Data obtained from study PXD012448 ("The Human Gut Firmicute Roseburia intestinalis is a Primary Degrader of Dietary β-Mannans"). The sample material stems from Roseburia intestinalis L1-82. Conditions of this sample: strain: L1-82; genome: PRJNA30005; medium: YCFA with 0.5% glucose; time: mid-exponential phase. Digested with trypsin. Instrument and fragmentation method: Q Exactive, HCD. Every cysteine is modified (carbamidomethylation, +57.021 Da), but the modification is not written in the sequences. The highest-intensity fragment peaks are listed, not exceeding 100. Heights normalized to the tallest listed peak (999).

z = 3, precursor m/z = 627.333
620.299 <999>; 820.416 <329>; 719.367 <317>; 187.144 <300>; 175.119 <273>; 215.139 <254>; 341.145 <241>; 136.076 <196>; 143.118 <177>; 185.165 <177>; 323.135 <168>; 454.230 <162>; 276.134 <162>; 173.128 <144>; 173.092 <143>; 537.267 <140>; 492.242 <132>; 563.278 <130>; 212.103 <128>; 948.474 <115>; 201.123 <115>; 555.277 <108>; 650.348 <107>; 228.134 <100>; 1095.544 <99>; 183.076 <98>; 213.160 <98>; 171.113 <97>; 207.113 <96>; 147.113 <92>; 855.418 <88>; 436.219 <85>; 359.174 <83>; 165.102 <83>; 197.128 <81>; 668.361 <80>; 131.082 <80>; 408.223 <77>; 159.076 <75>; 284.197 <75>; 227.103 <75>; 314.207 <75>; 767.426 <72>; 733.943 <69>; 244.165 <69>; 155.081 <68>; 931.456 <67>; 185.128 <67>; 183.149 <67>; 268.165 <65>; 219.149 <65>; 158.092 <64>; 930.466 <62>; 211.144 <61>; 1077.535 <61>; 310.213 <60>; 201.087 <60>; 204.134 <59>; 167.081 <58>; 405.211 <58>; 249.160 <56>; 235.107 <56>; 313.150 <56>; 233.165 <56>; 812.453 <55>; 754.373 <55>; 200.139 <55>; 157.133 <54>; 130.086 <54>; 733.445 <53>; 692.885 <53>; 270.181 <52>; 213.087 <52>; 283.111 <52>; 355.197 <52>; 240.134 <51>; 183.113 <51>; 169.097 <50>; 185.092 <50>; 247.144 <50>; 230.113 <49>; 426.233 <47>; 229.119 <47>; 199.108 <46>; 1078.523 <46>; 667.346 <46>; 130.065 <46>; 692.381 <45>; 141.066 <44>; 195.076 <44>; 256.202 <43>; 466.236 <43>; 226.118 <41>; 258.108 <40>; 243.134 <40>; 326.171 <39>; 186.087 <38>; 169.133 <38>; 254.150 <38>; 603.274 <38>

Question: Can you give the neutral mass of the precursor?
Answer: From (m/z − 1.00728) × 3 we get 1878.977 Da.

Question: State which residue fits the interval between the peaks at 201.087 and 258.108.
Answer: A gap of 57.021 fits glycine (G), residue mass 57.021.

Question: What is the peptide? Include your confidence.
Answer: EAGTITIVFQTVGASTER
Estimated probability: 99%
Lower-ranked matches: none close

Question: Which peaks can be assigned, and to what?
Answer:
y1-NH3 158.092
a2 173.092
y1 175.119
b2-H2O 183.076
b2 201.087
internal VGA 228.134
a3 230.113
b3 258.108
internal TIV 314.207
b4-H2O 341.145
y3 405.211
b5-H2O 454.230
y4 492.242
b6-H2O 555.277
y5 563.278
y6-NH3 603.274
y6 620.299
b7-H2O 668.361
y7 719.367
b8-H2O 767.426
y8 820.416
y9-H2O 930.466
y9-NH3 931.456
y9 948.474
y10-H2O 1077.535
y10-NH3 1078.523
y10 1095.544

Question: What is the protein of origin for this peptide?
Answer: Dihydroorotate dehydrogenase B (NAD(+)), electron transfer subunit (RIL182_01612, C7G818), residues 55 to 72.

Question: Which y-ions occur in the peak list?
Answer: y1, y3, y4, y5, y6, y7, y8, y9 and y10.

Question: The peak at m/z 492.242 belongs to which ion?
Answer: The ion at m/z 492.242 is y4, corresponding to the last 4 residues (STER), charge 1+.